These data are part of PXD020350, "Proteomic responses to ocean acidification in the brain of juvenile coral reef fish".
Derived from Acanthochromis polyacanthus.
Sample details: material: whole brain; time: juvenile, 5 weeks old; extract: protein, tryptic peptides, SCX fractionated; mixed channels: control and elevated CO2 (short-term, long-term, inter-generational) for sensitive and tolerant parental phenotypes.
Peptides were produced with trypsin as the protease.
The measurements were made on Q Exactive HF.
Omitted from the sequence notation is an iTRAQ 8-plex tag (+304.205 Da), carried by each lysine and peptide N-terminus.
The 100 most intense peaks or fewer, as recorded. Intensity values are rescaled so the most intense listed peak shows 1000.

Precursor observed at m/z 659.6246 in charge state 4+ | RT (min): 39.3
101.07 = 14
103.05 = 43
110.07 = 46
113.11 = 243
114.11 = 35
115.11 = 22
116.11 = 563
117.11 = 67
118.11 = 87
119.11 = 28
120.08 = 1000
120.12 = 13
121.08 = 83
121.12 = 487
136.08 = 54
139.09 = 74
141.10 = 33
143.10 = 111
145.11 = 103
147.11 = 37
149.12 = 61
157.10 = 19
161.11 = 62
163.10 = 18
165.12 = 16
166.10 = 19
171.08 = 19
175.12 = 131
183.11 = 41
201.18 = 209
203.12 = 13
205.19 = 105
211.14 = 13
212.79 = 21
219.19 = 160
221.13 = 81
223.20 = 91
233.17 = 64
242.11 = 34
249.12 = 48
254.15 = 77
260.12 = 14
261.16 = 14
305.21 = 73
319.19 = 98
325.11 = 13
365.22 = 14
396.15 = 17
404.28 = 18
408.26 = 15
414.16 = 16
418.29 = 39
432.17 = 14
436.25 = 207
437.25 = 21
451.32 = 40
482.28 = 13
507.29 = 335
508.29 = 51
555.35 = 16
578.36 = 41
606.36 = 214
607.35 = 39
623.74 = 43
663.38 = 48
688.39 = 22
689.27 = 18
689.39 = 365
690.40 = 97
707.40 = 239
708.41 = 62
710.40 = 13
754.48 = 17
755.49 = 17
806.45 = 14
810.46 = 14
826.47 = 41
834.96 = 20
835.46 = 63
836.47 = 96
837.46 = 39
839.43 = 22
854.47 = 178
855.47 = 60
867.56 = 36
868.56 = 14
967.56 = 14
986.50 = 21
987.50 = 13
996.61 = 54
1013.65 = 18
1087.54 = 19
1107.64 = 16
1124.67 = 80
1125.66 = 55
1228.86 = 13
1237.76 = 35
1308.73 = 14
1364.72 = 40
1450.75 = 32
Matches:
1. MAVTFIGN[Deamidated]STAIQELFKR (confidence 0.90)
PTMs: deamidation on N8
Elemental formula: C105[13C]14H195N29[15N]2O33S
Intensity explained: 56%
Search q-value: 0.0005
Taxon: Acanthochromis polyacanthus
Neutral mass: 2634.469 Da
Fragment ions: 175.12 y(1), 754.48 y(3), 867.56 y(4), 996.61 y(5), 1124.67 y(6), 1237.76 y(7), 806.45 y(11)²⁺, 834.96 y(12)²⁺, 710.40 y(16)³⁺, 436.25 b(1), 507.29 b(2), 606.36 b(3), 707.40 b(4), 854.47 b(5), 967.56 b(6), 1107.64 y(6)-NH3, 689.39 b(4)-H2O, 836.47 b(5)-H2O, 408.26 a(1), 578.36 a(3), 221.13 internal TF-CO, 233.17 internal FI-CO, 242.11 internal STA-H2O, 249.12 internal TF, 260.12 internal STA, 261.16 internal FI, 101.07 imm(Q), 305.21 cleaved tag, 113.11 reporter, 114.11 reporter, 115.11 reporter, 116.11 reporter, 117.11 reporter, 118.11 reporter, 119.11 reporter, 120.12 reporter, 121.12 reporter, 437.25 b(1) iso1, 508.29 b(2) iso1, 690.40 b(4)-H2O iso1, 708.41 b(4) iso1, 837.46 b(5)-H2O iso1, 855.47 b(5) iso1, 868.56 y(4) iso1